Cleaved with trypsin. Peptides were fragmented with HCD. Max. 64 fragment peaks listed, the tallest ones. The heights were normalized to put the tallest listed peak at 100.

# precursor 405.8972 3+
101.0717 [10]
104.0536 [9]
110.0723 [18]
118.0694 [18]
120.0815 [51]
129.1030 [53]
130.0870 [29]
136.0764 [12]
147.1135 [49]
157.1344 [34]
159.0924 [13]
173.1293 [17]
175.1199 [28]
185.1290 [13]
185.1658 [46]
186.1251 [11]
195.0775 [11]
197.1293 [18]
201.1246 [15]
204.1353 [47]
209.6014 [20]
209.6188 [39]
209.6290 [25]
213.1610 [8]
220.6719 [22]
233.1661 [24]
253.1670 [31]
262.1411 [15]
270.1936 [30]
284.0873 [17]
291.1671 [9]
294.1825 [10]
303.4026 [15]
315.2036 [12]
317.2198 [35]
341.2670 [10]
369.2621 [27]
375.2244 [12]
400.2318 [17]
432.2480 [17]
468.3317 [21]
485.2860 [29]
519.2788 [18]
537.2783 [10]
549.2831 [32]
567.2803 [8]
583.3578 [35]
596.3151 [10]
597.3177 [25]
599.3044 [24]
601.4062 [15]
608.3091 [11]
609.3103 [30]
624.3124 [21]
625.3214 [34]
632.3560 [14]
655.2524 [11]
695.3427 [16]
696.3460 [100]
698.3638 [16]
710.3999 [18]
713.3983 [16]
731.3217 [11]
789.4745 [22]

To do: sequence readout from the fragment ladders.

At charge 3+, a precursor m/z of 405.8972 gives a neutral mass of 1214.670 Da.

y series read C-terminus first; origin at water plus a proton (19.018):
y1 147.1135: +128.0957 = K
y2 204.1353: +57.0218 = G
y3 317.2198: +113.0845 = L/I
y4 432.2480: +115.0282 = D
y5 519.2788: +87.0308 = S
Last y ion to whole peptide (MH+): 696.40 = an unread stretch

We read the b series from the N-terminus, starting from a proton (1.007):
b2 270.1936: +269.1863 = a mass that would fit L/I + R
b3 369.2621: +99.0685 = V
b4 468.3317: +99.0696 = V
b5 583.3578: +115.0261 = D

The complement of y 519.2788 lies 114.05 from b 583.3578: N

Reading, N- to C-terminus: [269.1863]VVDNSDLGK (unresolved stretches are given as masses). Leu and Ile weigh the same, so both are written L.

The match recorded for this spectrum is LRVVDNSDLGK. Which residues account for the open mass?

269.1863 = LR (calculated 269.185)
Its calculated mass is 1214.662 Da, and the precursor gives 1214.670.

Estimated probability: 99%
Ion assignments: [(129.1030, "y_1-H2O"), (147.1135, "y_1"), (204.1353, "y_2"), (583.3578, "b_5"), (317.2198, "y_3"), (253.1670, "b_2-NH3"), (270.1936, "b_2"), (130.0870, "y_1-NH3"), (369.2621, "b_3"), (468.3317, "b_4"), (519.2788, "y_5"), (432.2480, "y_4"), (731.3217, "y_7-NH3"), (186.1251, "y_2-H2O"), (341.2670, "a_3")]